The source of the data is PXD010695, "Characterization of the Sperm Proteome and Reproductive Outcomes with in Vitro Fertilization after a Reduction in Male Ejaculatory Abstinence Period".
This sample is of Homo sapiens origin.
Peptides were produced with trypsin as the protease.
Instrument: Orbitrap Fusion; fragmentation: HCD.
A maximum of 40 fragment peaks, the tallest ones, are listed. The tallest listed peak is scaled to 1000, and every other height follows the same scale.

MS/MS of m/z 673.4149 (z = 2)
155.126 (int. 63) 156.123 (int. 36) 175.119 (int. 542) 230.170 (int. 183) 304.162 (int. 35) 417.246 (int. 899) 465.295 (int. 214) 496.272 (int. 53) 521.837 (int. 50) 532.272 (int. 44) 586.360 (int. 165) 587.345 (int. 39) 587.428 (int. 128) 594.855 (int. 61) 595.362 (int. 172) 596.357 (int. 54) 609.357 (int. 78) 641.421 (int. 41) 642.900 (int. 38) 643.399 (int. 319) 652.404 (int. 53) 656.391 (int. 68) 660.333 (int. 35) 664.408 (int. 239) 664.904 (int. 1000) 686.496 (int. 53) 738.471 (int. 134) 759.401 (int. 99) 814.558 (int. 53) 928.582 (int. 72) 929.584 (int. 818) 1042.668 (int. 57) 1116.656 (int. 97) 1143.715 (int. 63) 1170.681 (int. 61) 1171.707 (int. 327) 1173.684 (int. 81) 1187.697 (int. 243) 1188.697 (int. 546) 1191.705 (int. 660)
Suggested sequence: (+229.16)-K(+229.16)VQDLER
Confidence: 99%
Alternative assignments: -
Calculated mass: 1344.8131 Da; Explained intensity: 63%; Backbone bonds with an ion: 6 of 6; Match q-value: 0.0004; Source protein: Angiotensin-converting enzyme (ACE, P12821); Protein positions: 723-729; Order not fixed by the main ion series: none
What each peak is: {"y1": 175.119, "y2": 304.162, "y3": 417.246, "y4": 532.272, "y5": 660.333, "y6": 759.401, "b1": 587.428, "b2": 686.496, "b3": 814.558, "b4": 929.584, "b4++": 465.295, "b5": 1042.668, "b5++": 521.837, "b6": 1171.707, "b6++": 586.360, "a6": 1143.715, "parent-H2O++": 664.408, "parent-NH3++": 664.904, "cleaved tag": 230.170}